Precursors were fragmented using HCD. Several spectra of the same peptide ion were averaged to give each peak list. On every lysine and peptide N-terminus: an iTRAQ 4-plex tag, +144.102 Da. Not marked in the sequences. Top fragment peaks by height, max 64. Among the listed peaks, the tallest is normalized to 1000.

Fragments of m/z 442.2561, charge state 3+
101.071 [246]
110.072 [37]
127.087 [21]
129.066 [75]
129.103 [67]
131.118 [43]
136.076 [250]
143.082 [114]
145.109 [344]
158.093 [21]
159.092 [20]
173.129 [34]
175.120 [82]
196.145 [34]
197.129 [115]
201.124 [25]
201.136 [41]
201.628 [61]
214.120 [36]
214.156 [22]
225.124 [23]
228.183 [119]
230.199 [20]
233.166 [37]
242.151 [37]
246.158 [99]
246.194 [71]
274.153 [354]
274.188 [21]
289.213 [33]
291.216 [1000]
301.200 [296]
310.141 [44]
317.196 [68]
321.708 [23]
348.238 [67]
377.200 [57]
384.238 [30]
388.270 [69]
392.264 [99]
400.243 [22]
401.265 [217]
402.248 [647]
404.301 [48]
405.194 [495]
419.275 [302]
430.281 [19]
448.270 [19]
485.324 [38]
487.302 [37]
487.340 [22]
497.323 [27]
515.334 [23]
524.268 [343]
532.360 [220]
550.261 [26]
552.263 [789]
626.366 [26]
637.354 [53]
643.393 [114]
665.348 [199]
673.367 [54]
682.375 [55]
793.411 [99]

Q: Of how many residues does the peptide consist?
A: The peptide has 8 residues.

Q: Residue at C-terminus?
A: Lysine (K)

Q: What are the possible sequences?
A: EMFLQIQK
Estimated confidence: high
Could also be: none close

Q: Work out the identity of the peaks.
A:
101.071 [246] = Imm-Q
110.072 [37] = ?
127.087 [21] = ?
129.066 [75] = ?
129.103 [67] = ?
131.118 [43] = ?
136.076 [250] = ?
143.082 [114] = ?
145.109 [344] = tag ion
158.093 [21] = ?
159.092 [20] = ?
173.129 [34] = ?
175.120 [82] = ?
196.145 [34] = ?
197.129 [115] = ?
201.124 [25] = ?
201.136 [41] = ?
201.628 [61] = y2-NH3++
214.120 [36] = ?
214.156 [22] = internal LQ-CO
225.124 [23] = ?
228.183 [119] = ?
230.199 [20] = ?
233.166 [37] = ?
242.151 [37] = internal LQ
246.158 [99] = a1
246.194 [71] = ?
274.153 [354] = b1
274.188 [21] = y1-NH3
289.213 [33] = ?
291.216 [1000] = y1
301.200 [296] = ?
310.141 [44] = ?
317.196 [68] = ?
321.708 [23] = ?
348.238 [67] = ?
377.200 [57] = a2
384.238 [30] = ?
388.270 [69] = ?
392.264 [99] = ?
400.243 [22] = ?
401.265 [217] = y2-H2O
402.248 [647] = y2-NH3
404.301 [48] = ?
405.194 [495] = b2
419.275 [302] = y2
430.281 [19] = ?
448.270 [19] = ?
485.324 [38] = ?
487.302 [37] = ?
487.340 [22] = ?
497.323 [27] = ?
515.334 [23] = y3-NH3
524.268 [343] = a3
532.360 [220] = y3
550.261 [26] = ?
552.263 [789] = b3
626.366 [26] = ?
637.354 [53] = a4
643.393 [114] = y4-NH3
665.348 [199] = b4
673.367 [54] = ?
682.375 [55] = ?
793.411 [99] = b5

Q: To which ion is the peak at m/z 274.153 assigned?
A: m/z 274.153: b1, the first residue (E), charge 1+.

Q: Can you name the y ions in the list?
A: y1, y2 and y3.

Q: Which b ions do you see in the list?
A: b1, b2, b3, b4 and b5.